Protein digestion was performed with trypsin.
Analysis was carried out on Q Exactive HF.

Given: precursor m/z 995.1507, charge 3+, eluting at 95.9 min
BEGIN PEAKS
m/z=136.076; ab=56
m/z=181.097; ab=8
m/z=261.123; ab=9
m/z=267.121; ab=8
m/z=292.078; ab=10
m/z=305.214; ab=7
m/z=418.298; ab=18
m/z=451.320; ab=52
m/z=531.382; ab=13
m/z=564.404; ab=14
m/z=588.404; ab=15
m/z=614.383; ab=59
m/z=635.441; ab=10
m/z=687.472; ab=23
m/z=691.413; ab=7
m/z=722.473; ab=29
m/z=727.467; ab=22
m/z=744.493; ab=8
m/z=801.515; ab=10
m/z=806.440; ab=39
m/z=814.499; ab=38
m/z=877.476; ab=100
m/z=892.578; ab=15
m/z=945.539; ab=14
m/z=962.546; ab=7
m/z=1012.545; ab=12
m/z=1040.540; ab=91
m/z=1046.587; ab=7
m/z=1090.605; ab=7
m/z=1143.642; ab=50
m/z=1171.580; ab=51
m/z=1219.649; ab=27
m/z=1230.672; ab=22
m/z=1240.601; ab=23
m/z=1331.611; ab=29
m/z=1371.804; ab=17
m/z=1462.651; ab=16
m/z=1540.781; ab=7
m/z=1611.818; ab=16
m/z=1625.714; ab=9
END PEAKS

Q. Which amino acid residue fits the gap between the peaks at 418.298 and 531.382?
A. With a residue mass of 113.084, leucine or isoleucine (L/I) matches the gap of 113.084.

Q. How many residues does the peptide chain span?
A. The peptide is 19 residues long.

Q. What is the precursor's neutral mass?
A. Taking the proton mass 1.00728 off the m/z and then multiplying by 3 gives 2982.430 Da.

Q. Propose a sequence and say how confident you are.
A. (+304.21)-LLC(+57.02)DAYMC(+57.02)MYQSPTMSLYK(+304.21), confident

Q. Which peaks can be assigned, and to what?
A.
m/z 136.08: immonium Y
m/z 292.08: int MC(+57.02)
m/z 305.21: tag ion
m/z 418.30: b1
m/z 451.32: y1
m/z 531.38: b2
m/z 614.38: y2
m/z 691.41: b3
m/z 727.47: y3
m/z 806.44: b4
m/z 814.50: y4
m/z 877.48: b5
m/z 945.54: y5
m/z 1012.55: a6
m/z 1040.54: b6
m/z 1046.59: y6
m/z 1143.64: y7
m/z 1171.58: b7
m/z 1230.67: y8
m/z 1331.61: b8
m/z 1462.65: b9
m/z 1625.71: b10